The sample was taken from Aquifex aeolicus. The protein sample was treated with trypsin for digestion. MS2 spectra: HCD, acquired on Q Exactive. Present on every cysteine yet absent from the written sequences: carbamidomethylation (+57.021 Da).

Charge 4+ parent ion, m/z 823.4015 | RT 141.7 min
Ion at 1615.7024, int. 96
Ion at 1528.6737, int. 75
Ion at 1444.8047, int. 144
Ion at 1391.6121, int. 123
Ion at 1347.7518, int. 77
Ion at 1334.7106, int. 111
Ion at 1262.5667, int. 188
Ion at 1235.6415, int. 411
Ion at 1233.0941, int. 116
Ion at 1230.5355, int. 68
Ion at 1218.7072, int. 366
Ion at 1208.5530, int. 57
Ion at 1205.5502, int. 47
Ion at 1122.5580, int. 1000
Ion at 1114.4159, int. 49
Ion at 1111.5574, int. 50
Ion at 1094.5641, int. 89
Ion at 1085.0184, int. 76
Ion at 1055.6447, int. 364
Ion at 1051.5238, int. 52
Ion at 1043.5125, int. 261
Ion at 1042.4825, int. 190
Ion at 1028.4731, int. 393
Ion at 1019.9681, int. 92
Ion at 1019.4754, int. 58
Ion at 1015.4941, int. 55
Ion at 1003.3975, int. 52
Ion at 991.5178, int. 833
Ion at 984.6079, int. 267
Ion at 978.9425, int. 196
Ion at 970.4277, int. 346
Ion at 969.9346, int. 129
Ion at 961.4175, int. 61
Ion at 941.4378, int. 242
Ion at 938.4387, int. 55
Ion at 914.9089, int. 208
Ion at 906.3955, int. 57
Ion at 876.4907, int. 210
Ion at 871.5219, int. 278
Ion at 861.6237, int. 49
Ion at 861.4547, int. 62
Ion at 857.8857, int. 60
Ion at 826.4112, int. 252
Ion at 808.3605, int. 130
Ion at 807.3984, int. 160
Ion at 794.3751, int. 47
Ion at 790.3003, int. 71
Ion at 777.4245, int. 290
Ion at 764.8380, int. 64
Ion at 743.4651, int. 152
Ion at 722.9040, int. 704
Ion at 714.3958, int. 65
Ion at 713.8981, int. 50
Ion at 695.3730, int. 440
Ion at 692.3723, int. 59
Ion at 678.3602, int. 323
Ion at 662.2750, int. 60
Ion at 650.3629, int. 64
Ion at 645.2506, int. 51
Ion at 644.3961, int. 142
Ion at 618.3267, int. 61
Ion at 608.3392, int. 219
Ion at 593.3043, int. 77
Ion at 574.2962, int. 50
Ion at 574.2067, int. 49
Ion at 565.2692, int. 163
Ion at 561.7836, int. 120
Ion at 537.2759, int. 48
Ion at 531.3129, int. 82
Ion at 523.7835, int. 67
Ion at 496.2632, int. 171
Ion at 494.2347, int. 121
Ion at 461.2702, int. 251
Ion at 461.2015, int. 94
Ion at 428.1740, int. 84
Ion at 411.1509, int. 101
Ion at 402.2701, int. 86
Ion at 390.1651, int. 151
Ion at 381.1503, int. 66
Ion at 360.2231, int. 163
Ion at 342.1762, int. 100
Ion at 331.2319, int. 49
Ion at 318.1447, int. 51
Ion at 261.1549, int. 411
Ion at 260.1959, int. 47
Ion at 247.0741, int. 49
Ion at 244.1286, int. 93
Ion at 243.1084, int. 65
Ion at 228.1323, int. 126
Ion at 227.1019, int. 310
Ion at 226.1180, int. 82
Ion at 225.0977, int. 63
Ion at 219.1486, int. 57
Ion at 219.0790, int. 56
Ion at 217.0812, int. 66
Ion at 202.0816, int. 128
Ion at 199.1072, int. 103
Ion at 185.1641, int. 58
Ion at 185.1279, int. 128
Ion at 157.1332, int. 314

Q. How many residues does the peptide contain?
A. 30 residues long.

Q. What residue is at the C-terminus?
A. Residue: lysine (K).

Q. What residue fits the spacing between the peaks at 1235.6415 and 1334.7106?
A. With a residue mass of 99.0684, valine (V) matches the gap of 99.0691.

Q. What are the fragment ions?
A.
- 261.1549: y2
- 360.2231: y3
- 461.2702: y4
- 608.3392: y5
- 695.3730: y6
- 826.4112: y7
- 941.4378: y8
- 1042.4825: y9
- 1205.5502: y10
- 1262.5667: y11
- 1391.6121: y12
- 1528.6737: y13
- 764.8380: y13 2+
- 1615.7024: y14
- 808.3605: y14 2+
- 857.8857: y15 2+
- 914.9089: y16 2+
- 978.9425: y17 2+
- 1028.4731: y18 2+
- 1085.0184: y19 2+
- 185.1279: b2
- 565.2692: b6
- 678.3602: b7
- 777.4245: b8
- 876.4907: b9
- 991.5178: b10
- 496.2632: b10 2+
- 1122.5580: b11
- 561.7836: b11 2+
- 1235.6415: b12
- 618.3267: b12 2+
- 1334.7106: b13
- 1043.5125: b20 2+
- 1233.0941: b23 2+
- 244.1286: y2-NH3
- 906.3955: y16-NH3 2+
- 969.9346: y17-H2O 2+
- 970.4277: y17-NH3 2+
- 1019.4754: y18-H2O 2+
- 1019.9681: y18-NH3 2+
- 157.1332: a2
- 537.2759: a6
- 650.3629: a7
- 1094.5641: a11
- 217.0812: internal TD
- 219.0790: internal MS
- 225.0977: internal SH
- 228.1323: internal VQ
- 243.1084: internal QN
- 247.0741: internal DM
- 342.1762: internal VQN
- 381.1503: internal GDAH

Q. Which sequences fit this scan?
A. ALGDAHIVVDMIVQNVSHEGYTDMSFTVNK, near certain, 99%
Probable second peptide in the scan: SNPEYALQVLEAALK [z=2] - b2 202.0816, y2 260.1959, y3 331.2319, y4 402.2701, b4 428.1740, y5 531.3129, y6 644.3961, b6 662.2750, y7 743.4651, y8 871.5219, y9 984.6079, y10 1055.6447, y11 1218.7072, y12 1347.7518, y13 1444.8047